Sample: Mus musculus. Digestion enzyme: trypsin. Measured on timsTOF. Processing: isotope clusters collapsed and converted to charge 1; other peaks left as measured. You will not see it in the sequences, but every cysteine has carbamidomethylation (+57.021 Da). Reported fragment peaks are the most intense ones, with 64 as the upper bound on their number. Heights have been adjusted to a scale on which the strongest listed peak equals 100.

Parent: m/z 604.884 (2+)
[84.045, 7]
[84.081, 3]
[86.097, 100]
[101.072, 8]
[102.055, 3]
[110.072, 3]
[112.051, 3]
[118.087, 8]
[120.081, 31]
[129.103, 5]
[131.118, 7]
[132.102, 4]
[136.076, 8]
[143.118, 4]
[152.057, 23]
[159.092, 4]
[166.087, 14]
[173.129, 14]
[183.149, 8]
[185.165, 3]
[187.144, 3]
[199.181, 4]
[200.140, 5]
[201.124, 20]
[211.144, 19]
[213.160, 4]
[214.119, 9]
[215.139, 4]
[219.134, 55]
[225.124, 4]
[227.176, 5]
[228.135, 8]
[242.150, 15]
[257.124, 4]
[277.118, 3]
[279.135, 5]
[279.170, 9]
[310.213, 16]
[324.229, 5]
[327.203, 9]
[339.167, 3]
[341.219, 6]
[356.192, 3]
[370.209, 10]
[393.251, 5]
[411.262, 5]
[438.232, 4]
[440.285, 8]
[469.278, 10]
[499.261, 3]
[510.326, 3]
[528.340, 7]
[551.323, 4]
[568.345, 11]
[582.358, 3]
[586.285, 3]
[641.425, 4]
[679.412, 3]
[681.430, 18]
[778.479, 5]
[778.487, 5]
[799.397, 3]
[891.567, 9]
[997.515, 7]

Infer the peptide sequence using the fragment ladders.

A precursor at m/z 604.884 with charge 2+ means a neutral mass of 1207.753 Da.

We read the y series from the C-terminus, starting from water plus a proton (19.018):
y1 118.087: +99.069 = V
y2 219.134: +101.047 = T
y? 528.340: +309.206 = a stretch of undetermined residues
y? 641.425: +113.085 = L/I
Mass difference, last y ion to MH+: 567.34 = a stretch of undetermined residues

b series, read from the N-terminus, starting from a proton (1.007):
b2 242.150: +241.143 = tentatively L/I + Q, order unknown
b3 370.209: +128.059 = Q
b4 469.278: +99.069 = V
b5 568.345: +99.067 = V
b6 681.430: +113.085 = L/I
b7 778.479: +97.049 = P
b8 891.567: +113.088 = L/I
Subtracting water and the last b ion from MH+: 299.18 = tentatively L/I + W, order unknown

b 891.567 plus y 219.134 differs from the neutral mass plus two protons by 99.07 = V

Sequence with mass gaps: {241.143}QVVLPLVTV. Each L may be isoleucine.

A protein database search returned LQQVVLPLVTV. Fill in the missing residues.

241.143: LQ, 241.143 by calculation
The peptide's calculated mass is 1207.754 Da.

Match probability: 99%
Fragment ions: 86.097 imm(L/I), 219.134 y2, 201.124 y2-H2O, 211.144 internal LP, 681.430 b6, 310.213 internal VLP, 242.150 b2, 568.345 b5, 469.278 b4, 370.209 b3, 327.203 internal QVV, 891.567 b8, 440.285 internal QVVL, 101.072 imm(Q), 118.087 y1, 183.149 internal LP-CO, 228.135 internal QV, 528.340 y5, 84.045 imm(Q-NH3), 411.262 internal PLVT, 778.479 b7, 200.140 internal QV-CO, 324.229 internal LPL, 225.124 b2-NH3, 257.124 internal QQ, 213.160 internal VL, 551.323 b5-NH3, 641.425 y6, 510.326 y5-H2O, 185.165 internal VL-CO, 356.192 internal QQV